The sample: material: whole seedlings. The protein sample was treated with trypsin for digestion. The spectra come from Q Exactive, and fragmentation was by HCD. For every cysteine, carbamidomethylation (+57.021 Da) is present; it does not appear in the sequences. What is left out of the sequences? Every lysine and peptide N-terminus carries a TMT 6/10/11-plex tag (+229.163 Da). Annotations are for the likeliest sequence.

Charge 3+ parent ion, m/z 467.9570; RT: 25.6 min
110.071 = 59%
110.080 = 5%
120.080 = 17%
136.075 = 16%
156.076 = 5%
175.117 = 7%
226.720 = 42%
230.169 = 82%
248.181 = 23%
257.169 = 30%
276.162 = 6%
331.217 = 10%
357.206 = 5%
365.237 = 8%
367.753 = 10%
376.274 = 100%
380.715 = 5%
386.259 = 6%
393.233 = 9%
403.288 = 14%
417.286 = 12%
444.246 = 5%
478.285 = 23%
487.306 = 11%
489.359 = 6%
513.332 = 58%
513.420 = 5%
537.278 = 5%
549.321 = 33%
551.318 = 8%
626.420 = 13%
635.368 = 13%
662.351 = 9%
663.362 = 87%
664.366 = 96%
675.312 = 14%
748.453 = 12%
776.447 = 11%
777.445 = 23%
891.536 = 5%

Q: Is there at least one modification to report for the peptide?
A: The answer is no.

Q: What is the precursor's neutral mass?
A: In daltons, 1400.849, from (m/z − 1.00728) × 3.

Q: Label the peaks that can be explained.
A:
110.07,imm. H
120.08,imm. F
230.17,intact tag
257.17,y2++
331.22,b1
376.27,y1
478.29,b2
513.33,y2
549.32,b3
626.42,y3
635.37,a4
663.36,b4
748.45,a5
776.45,b5

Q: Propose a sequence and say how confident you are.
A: TFANILHK 99%